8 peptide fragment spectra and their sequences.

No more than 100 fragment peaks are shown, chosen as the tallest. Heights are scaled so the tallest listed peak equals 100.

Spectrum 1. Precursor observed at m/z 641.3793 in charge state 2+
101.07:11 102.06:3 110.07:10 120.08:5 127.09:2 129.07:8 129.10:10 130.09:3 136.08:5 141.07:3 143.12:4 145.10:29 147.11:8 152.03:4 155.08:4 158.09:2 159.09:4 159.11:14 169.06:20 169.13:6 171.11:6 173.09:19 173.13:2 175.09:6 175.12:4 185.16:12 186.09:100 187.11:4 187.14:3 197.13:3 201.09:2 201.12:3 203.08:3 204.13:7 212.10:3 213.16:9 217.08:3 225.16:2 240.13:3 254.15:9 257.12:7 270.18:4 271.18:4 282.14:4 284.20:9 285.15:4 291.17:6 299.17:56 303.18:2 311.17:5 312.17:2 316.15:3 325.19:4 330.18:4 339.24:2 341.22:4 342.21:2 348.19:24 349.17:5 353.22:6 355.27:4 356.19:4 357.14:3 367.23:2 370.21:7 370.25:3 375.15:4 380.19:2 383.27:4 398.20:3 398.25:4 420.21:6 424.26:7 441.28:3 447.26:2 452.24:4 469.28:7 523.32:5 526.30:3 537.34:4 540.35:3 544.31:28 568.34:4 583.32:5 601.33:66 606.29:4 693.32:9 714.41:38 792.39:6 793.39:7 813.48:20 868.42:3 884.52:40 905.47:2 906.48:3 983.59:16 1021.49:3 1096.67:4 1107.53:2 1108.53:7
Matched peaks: Q immonium 101.07, internal GP-CO 127.09, y1-H2O+ 129.10, y1-NH3+ 130.09, internal VA-CO 143.12, y1+ 147.11, internal GP 155.08, a2+ 158.09, b2-NH3+ 169.06, internal PV-CO 169.13, internal VA 171.11, internal LV-CO 185.16, b2+ 186.09, y2-NH3+ 187.11, internal PV 197.13, y2+ 204.13, internal LV 213.16, internal GPV 254.15, internal VAV 270.18, a3+ 271.18, b3-NH3+ 282.14, internal LVA 284.20, y3+ 291.17, b3+ 299.17, internal GPVG 311.17, y4-H2O+ 330.18, internal QLV 341.22, y4+ 348.19, internal VIGP 367.23, internal LVAV 383.27, internal PVGSG 398.20, y5+ 447.26, b5+ 469.28, y6-H2O+ 526.30, a6+ 540.35, y6+ 544.31, b6+ 568.34, y7-H2O+ 583.32, y7+ 601.33, y8+ 714.41, y9+ 813.48, y10+ 884.52, y11+ 983.59, y12+ 1096.67
Putative IDs:
1. GQLVAVIGPVGSGK, probability 99%
Mods: none | Calculated monoisotopic mass: 1280.7452 Da | Explained intensity: 68%

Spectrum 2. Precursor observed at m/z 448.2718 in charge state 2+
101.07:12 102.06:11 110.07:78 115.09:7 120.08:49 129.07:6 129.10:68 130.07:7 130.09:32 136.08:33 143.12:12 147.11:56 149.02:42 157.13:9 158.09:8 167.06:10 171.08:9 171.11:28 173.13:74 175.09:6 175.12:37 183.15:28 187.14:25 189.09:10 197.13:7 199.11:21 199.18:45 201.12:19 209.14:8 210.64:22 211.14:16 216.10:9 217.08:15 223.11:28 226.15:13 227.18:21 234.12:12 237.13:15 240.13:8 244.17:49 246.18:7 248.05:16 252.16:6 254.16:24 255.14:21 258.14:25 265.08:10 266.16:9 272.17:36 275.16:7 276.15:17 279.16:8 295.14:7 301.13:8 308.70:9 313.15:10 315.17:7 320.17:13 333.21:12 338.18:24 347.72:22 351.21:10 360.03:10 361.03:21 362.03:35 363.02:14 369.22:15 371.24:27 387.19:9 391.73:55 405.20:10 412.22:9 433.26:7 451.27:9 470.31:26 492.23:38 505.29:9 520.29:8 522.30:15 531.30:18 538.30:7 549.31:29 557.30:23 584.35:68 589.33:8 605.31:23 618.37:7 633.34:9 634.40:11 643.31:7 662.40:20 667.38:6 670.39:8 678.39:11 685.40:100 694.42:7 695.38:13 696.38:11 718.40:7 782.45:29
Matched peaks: y1-NH3+ 158.09, y1+ 175.12, a2+ 183.15, b2+ 211.14, y2-H2O+ 254.16, y2-NH3+ 255.14, y2+ 272.17, internal PTN-H2O 295.14, internal PTN 313.15, internal TNV 315.17, y3+ 371.24, y7++ 391.73, internal PTNV 412.22, y4+ 470.31, y5+ 584.35, y6-H2O+ 667.38, y6+ 685.40, y7+ 782.45
Putative IDs:
1. LPTNVVPR, probability 99%
Mods: none | Calculated monoisotopic mass: 894.5287 Da | Explained intensity: 25%

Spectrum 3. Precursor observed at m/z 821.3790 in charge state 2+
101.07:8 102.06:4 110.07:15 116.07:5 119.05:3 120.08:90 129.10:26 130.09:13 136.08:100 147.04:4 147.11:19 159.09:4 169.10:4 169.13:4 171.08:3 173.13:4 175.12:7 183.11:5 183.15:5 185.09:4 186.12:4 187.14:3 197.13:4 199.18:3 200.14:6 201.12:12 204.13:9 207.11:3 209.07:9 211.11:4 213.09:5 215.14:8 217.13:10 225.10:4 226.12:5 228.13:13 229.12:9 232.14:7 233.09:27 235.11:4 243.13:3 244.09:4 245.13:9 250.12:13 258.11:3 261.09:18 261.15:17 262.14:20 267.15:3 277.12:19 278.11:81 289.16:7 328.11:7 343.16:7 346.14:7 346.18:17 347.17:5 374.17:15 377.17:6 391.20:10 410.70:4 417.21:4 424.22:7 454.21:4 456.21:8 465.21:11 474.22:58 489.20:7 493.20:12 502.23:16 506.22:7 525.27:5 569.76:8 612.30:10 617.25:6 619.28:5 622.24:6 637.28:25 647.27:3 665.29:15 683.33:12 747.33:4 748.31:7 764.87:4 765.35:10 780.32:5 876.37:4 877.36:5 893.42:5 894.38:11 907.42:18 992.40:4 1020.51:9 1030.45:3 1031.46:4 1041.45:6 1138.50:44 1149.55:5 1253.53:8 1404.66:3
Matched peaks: Q immonium 101.07, E immonium 102.06, H immonium 110.07, F immonium 120.08, y1-H2O+ 129.10, y1-NH3+ 130.09, Y immonium 136.08, y1+ 147.11, a2+ 171.08, y2-H2O+ 186.12, y2+ 204.13, y3+ 261.15, internal YGG 278.11, b3+ 346.14, y8++ 410.70, y4+ 424.22, y9++ 454.21, a4+ 465.21, b4+ 493.20, y5+ 525.27, y6+ 612.30, b5+ 622.24, y7+ 683.33, y9+ 907.42, y10+ 1020.51, b9+ 1030.45, b9+ isotope 1031.46, y11+ 1149.55
Putative IDs:
1. (pyro)-QSFFELSHASTYGGK, probability 99%
Mods: cyclisation to pyroglutamate on the N-terminus | Calculated monoisotopic mass: 1640.7471 Da | Explained intensity: 44%

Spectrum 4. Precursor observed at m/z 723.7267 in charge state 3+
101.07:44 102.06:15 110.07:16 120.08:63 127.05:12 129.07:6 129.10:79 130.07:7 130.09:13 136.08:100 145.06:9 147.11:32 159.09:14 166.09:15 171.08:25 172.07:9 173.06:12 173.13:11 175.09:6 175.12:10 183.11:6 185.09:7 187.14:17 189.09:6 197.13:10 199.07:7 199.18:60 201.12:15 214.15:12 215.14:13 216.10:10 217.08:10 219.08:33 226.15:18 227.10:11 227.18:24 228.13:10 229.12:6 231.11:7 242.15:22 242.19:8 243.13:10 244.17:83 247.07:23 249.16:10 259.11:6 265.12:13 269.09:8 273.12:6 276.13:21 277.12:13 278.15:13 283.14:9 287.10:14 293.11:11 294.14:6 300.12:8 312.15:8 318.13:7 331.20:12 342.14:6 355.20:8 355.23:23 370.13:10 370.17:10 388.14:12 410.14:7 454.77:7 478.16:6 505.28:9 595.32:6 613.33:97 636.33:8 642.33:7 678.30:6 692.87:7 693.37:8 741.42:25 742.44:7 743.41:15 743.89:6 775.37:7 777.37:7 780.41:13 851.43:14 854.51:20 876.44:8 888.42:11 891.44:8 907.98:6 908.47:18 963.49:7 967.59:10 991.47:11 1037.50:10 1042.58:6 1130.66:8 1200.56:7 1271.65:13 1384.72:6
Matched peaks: Q immonium 101.07, E immonium 102.06, y1-H2O+ 129.10, y1-NH3+ 130.09, y1+ 147.11, a2+ 199.18, y2-H2O+ 226.15, b2+ 227.18, y2+ 244.17, y3-H2O+ 355.20, b3+ 355.23, y11++ 636.33, y12++ 692.87, y12++ isotope 693.37, y15++ 851.43, y16++ 907.98, y9+ 1042.58, y11+ 1271.65, y12+ 1384.72
Putative IDs:
1. IIQLSETLNDDALKELEPK, probability 90%
Mods: none | Calculated monoisotopic mass: 2168.1576 Da | Explained intensity: 30%

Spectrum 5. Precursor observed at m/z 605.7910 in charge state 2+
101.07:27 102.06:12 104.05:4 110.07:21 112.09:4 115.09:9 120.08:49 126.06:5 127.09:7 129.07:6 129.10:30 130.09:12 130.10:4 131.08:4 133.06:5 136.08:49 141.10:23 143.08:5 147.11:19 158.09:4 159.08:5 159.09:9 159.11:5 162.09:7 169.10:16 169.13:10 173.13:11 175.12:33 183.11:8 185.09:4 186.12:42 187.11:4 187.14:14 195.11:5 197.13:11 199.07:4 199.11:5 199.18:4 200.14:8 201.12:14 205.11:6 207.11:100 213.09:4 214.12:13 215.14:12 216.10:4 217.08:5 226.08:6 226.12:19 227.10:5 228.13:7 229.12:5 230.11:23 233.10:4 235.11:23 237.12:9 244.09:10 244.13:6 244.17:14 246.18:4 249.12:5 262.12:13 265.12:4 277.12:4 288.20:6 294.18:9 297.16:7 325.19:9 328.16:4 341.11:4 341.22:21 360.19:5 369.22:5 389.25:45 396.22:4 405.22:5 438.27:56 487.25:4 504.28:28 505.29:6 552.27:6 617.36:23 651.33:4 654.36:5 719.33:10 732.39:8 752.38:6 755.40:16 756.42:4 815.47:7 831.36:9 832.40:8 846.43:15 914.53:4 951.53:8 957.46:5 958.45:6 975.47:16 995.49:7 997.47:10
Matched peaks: E immonium 102.06, M immonium 104.05, F immonium 120.08, y1-H2O+ 129.10, y1-NH3+ 130.09, y1+ 147.11, a2+ 186.12, b2+ 214.12, y2+ 294.18, b3+ 328.16, y3-H2O+ 405.22, y4+ 552.27, y5+ 651.33, y6+ 752.38, y8+ 997.47
Putative IDs:
1. NVNMTVEEFK, probability 90%
Mods: none | Calculated monoisotopic mass: 1209.5700 Da | Explained intensity: 18%

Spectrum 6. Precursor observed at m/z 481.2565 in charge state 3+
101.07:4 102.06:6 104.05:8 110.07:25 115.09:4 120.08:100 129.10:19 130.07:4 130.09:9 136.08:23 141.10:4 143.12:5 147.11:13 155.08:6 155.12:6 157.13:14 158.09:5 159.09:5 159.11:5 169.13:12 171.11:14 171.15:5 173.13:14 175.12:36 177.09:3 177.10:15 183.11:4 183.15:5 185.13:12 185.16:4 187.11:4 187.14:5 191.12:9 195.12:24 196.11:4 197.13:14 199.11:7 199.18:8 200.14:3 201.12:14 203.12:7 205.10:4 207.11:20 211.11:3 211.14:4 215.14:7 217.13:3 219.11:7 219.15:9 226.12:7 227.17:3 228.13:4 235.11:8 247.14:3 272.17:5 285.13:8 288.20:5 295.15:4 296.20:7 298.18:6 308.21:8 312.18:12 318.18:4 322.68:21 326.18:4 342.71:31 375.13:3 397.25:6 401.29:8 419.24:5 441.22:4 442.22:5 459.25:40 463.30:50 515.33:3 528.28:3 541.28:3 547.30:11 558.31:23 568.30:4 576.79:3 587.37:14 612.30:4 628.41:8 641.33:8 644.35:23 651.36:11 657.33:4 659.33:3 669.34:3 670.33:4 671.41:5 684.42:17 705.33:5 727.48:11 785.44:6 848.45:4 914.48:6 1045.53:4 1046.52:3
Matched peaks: E immonium 102.06, M immonium 104.05, H immonium 110.07, F immonium 120.08, y1-NH3+ 158.09, a2+ 171.11, y1+ 175.12, b2+ 199.11, y2-NH3+ 295.15, internal PVV 296.20, b3+ 298.18, y2+ 312.18, internal MEN 375.13, b4+ 397.25, y3-NH3+ 442.22, y3+ 459.25, b5+ 528.28, y4+ 558.31, b6+ 657.33, internal PVVMEN 670.33, y5+ 671.41, y6+ 785.44, y7+ 914.48, y8+ 1045.53
Putative IDs:
1. TPVVMENLVFHR, probability 99%
Mods: none | Calculated monoisotopic mass: 1440.7548 Da | Explained intensity: 34%

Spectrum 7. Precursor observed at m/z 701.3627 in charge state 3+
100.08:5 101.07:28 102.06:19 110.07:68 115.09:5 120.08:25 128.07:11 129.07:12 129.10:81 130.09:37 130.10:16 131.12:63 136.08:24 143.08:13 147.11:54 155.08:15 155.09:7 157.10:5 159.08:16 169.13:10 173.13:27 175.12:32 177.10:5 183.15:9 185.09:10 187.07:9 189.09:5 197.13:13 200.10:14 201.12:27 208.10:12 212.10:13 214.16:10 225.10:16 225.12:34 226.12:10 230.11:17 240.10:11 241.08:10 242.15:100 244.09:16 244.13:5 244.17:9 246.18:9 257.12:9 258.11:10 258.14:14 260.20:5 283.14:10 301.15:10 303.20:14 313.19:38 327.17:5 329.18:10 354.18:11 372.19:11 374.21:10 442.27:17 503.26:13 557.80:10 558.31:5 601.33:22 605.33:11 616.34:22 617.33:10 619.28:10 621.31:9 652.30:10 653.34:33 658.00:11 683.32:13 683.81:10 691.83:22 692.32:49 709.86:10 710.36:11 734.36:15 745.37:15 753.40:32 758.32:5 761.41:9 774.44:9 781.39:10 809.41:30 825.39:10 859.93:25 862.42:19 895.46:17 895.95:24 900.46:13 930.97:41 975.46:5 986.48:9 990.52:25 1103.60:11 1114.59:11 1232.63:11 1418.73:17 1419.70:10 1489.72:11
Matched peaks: Q immonium 101.07, E immonium 102.06, y1-H2O+ 129.10, y1-NH3+ 130.09, y1+ 147.11, internal GAA 200.10, internal ATG-H2O 212.10, a2+ 214.16, b2-NH3+ 225.12, internal AAT-H2O 226.12, internal ATG 230.11, internal AGE-H2O 240.10, b2+ 242.15, internal AAT 244.13, y2+ 246.18, internal GAAG 257.12, internal AGE 258.11, internal TGV 258.14, internal AATG 301.15, y3+ 303.20, b3+ 313.19, internal QAAT 372.19, y6+ 605.33, y13++ 709.86, y13++ isotope 710.36, y7+ 734.36, y14++ 745.37, y16++ 809.41, y17++ 859.93, y8+ 862.42, y18++ 895.46, y19++ 930.97, y20-NH3++ 986.48, y9+ 990.52, y10+ 1103.60
Putative IDs:
1. LQAATGAAGEEIKQENSTGVK, probability 99%
Mods: none | Calculated monoisotopic mass: 2101.0651 Da | Explained intensity: 44%

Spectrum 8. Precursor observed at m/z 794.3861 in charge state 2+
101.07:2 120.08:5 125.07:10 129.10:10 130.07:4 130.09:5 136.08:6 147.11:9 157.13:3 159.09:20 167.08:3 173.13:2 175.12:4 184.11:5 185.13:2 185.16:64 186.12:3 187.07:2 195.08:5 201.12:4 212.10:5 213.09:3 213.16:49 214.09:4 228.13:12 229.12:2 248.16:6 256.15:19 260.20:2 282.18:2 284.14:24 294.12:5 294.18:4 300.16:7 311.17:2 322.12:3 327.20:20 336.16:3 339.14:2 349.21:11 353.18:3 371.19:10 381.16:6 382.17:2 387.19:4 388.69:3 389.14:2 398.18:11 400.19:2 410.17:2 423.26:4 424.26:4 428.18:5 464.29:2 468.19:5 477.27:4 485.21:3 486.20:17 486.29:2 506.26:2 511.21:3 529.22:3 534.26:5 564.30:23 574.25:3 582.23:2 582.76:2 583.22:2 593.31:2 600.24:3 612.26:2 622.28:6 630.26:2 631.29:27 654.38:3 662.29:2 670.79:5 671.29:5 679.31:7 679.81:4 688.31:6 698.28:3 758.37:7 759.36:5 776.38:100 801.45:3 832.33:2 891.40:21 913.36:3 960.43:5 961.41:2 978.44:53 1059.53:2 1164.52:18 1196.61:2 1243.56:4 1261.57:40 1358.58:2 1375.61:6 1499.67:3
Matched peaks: Q immonium 101.07, y1-H2O+ 129.10, y1-NH3+ 130.09, y1+ 147.11, W immonium 159.09, internal NP-CO 184.11, a2+ 185.16, internal NP 212.10, internal DP 213.09, b2+ 213.16, internal IN 228.13, y2+ 248.16, internal PW-CO 256.15, internal PW 284.14, b3+ 327.20, y3+ 349.21, y7++ 388.69, internal WSD 389.14, internal NPW 398.18, b4+ 424.26, internal PDSQ 428.18, y4+ 477.27, internal NPWS 485.21, internal PWSD 486.20, y5+ 564.30, y10-NH3++ 574.25, y10++ 582.76, b5-NH3+ 593.31, y11-H2O++ 622.28, y11++ 631.29, y12++ 688.31, internal PWSDPD 698.28, y7-H2O+ 758.37, y7+ 776.38, y8+ 891.40, y9-H2O+ 960.43, y9-NH3+ 961.41, y9+ 978.44, y10+ 1164.52, y11-H2O+ 1243.56, y11+ 1261.57, y12-NH3+ 1358.58, y12+ 1375.61
Putative IDs:
1. VINPWSDPDSQTTK, probability 99%
Mods: none | Calculated monoisotopic mass: 1586.7577 Da | Explained intensity: 77%

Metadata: Biological source: Drosophila melanogaster. Protein digestion was performed with trypsin. Recorded with HCD fragmentation (instrument: Q Exactive).